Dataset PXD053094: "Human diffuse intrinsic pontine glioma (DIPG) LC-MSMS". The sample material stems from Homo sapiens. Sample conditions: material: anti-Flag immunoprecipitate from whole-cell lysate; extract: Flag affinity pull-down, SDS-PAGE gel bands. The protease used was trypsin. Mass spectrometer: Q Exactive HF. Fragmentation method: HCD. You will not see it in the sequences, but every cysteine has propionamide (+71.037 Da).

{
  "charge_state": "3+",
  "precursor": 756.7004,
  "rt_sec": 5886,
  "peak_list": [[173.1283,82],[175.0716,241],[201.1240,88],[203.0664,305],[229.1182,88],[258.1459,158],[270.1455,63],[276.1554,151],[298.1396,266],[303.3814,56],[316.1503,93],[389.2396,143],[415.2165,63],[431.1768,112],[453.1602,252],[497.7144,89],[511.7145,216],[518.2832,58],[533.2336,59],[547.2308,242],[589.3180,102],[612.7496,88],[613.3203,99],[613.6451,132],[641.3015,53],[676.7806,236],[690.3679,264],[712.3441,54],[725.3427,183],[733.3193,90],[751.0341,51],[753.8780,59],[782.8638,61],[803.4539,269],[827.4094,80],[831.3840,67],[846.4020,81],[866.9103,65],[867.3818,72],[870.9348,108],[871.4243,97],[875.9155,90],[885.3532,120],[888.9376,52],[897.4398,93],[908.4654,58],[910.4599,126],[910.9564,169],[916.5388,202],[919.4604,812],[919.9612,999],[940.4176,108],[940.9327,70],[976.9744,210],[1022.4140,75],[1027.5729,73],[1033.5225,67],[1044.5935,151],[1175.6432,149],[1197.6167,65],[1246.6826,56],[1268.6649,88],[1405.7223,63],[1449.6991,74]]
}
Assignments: none
Top candidate: no reliable match
Observed mass: 2267.079 Da